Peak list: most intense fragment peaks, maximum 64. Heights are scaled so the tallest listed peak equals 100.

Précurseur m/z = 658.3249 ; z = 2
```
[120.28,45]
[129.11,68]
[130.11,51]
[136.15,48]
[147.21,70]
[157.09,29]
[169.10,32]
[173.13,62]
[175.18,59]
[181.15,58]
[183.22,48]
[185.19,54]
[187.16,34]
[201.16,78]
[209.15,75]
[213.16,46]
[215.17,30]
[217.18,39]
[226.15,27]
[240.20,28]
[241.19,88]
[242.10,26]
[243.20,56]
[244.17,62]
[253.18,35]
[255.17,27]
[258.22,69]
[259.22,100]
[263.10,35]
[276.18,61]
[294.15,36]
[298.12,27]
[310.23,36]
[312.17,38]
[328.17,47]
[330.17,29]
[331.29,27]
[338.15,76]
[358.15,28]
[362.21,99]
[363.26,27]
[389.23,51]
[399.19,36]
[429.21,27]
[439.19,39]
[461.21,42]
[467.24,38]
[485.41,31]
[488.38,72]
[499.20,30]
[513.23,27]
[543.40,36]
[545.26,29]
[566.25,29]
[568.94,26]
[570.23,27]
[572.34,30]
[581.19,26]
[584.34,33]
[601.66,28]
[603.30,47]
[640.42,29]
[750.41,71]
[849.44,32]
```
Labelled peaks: y1 at 147.21, y2 at 276.18, y3 at 389.23, y4 at 488.38, y5 at 603.30, y6 at 750.41, y7 at 849.44, b2 at 209.15, b3 at 338.15, b4 at 467.24, b5 at 566.25, y1-H2O at 129.11, y9-H2O^2 at 545.26, a2 at 181.15, a3 at 310.23
Best hit: (-nh3)-QPEEVFDVLEK
ID confidence: 99%
Elemental formula: C60H90N12O21; Calculated mass: 1314.6343 Da; Precursor mass error: +0.7 ppm; Share of listed intensity explained: 29%; Neutral mass: 1314.635 Da; Order not fixed by the main ion series: Q1-P2

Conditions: The sample comes from Mus musculus. Sample conditions: material: spinal cord lysate; extract: SDS-PAGE gel slice, in-gel trypsin digest. The instrument in this experiment was Orbitrap Fusion Lumos. Expect fragment mass errors of up to 0.5 m/z.